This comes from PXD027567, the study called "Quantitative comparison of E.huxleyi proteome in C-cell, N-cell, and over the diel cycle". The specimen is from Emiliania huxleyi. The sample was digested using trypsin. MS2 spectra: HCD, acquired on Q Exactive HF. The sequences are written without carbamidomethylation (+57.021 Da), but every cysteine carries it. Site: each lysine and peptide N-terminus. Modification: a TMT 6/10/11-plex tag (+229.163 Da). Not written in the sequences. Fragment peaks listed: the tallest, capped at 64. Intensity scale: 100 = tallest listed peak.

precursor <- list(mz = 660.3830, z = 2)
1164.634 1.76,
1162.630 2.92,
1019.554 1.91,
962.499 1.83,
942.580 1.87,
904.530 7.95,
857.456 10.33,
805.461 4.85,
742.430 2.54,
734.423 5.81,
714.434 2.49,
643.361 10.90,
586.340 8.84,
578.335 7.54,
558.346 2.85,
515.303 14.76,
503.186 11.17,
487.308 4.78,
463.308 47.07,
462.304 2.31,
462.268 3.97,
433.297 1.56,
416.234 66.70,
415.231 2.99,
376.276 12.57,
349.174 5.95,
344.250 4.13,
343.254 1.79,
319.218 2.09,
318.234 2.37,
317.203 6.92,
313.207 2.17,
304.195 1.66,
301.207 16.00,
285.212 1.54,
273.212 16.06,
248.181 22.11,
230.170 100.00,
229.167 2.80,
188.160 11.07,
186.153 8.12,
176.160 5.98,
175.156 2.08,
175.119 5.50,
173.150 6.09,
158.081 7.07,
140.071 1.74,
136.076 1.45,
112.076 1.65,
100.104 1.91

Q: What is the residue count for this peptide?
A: 9 residues long.

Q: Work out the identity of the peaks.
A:
376.276  y1
463.308  y2
578.335  y3
734.423  y5
805.461  y6
904.530  y7
1019.554  y8
301.207  b1
416.234  b2
515.303  b3
586.340  b4
643.361  b5
742.430  b6
857.456  b7
273.212  a1
487.308  a3
558.346  a4
714.434  a6
230.170  intact tag

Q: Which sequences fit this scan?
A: ADVAGVDSK
ID confidence: 0.99

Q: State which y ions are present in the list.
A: y1, y2, y3, y5, y6, y7 and y8.

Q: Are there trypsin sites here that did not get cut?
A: Zero.